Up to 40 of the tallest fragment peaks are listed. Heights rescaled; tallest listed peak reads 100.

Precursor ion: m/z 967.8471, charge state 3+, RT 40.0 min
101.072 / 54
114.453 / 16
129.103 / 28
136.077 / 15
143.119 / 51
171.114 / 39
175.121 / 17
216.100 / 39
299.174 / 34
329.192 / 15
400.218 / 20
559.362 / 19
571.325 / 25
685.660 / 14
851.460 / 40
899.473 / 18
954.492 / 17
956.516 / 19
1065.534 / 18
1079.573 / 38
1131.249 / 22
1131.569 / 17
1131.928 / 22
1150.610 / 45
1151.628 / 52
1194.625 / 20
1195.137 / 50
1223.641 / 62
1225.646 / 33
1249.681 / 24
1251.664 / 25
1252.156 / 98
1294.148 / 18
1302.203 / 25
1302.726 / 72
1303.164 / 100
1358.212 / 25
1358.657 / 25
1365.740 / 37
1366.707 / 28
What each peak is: 175.121 (y1); 559.362 (y5); 851.460 (y7); 1079.573 (y9); 1150.610 (y10); 1249.681 (y11); 1194.625 (y23++); 1251.664 (y25++); 171.114 (b2); 299.174 (b3); 400.218 (b4); 143.119 (a2); 216.100 (TGG internal); 101.072 (Imm-Q); 136.077 (Imm-Y); 1195.137 (y23++ isotope)
Suggested sequence: AVQTGGPSGGALANKDLDVAIDYESLIAR, 90%
Mods: none | Formula: C125H205N35O44 | Calculated monoisotopic mass: 2900.4880 Da | Mass error: +10.9 ppm | Explained intensity: 40% | Bond coverage: 10 of 28 | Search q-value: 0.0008 | From protein: NADH-quinone oxidoreductase subunit F (C3Y92_00835, A0A4P6HFD4) | Order not fixed by the main ion series: A1-V2, P7-D18, I21-D22, Y23-E24, S25-A28

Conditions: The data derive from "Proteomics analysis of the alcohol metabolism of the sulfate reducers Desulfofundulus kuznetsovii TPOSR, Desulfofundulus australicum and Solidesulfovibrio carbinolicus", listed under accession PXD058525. Experimental condition: material: cells; genotype: wild type; treatment: electron donor: methanol; dose: 20 mM; medium: sulfate basal medium with cobalt and vitamin B12; time: mid-exponential phase. Proteolysis: trypsin. Data were collected with HCD fragmentation on Orbitrap Exploris 480.